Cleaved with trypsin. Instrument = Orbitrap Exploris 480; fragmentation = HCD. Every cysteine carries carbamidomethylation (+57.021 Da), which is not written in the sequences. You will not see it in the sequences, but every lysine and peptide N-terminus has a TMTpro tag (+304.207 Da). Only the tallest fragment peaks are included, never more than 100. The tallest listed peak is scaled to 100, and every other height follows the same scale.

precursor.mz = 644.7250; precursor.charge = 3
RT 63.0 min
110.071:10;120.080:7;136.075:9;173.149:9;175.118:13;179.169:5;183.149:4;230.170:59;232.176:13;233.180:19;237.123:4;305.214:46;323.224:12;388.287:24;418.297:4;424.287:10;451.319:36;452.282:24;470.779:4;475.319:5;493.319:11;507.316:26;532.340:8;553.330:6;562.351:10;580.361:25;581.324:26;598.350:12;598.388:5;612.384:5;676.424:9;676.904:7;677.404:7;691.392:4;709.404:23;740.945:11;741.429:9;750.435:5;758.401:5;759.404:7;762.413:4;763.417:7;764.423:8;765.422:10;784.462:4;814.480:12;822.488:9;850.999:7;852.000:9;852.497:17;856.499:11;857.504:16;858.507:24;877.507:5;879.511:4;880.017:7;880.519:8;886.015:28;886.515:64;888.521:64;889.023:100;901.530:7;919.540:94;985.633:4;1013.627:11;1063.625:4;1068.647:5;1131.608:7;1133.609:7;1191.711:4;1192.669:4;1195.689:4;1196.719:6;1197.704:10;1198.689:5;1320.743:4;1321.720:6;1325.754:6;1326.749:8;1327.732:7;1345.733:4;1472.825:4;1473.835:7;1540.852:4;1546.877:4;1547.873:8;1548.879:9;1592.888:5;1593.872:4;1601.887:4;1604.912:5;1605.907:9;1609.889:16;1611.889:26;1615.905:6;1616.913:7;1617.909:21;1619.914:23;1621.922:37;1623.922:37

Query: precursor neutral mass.
Neutral mass: 1931.153 Da; formula: (m/z − 1.00728) × 3.

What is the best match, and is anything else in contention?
{"FEKPLEEK": "99%"}

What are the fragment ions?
[(120.080, "Imm-F"), (305.214, "cleaved tag"), (424.287, "a1"), (451.319, "y1"), (452.282, "b1"), (507.316, "b3²⁺"), (553.330, "a2"), (562.351, "y2-H2O"), (580.361, "y2"), (581.324, "b2"), (612.384, "b5²⁺"), (676.424, "y6²⁺"), (676.904, "b6²⁺"), (677.404, "b6²⁺ M+1"), (691.392, "y3-H2O"), (709.404, "y3"), (740.945, "y7²⁺"), (741.429, "b7²⁺"), (822.488, "y4"), (901.530, "y5-H2O"), (919.540, "y5"), (985.633, "a3"), (1013.627, "b3")]

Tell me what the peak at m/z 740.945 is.
m/z 740.945 represents y7²⁺, namely the last 7 residues (EKPLEEK), charge 2+.

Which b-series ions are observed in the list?
b1, b2, b3, b5, b6 and b7.

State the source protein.
SERPINE1 mRNA-binding protein 1 (SERBP1, Q8NC51), residues 138 to 145.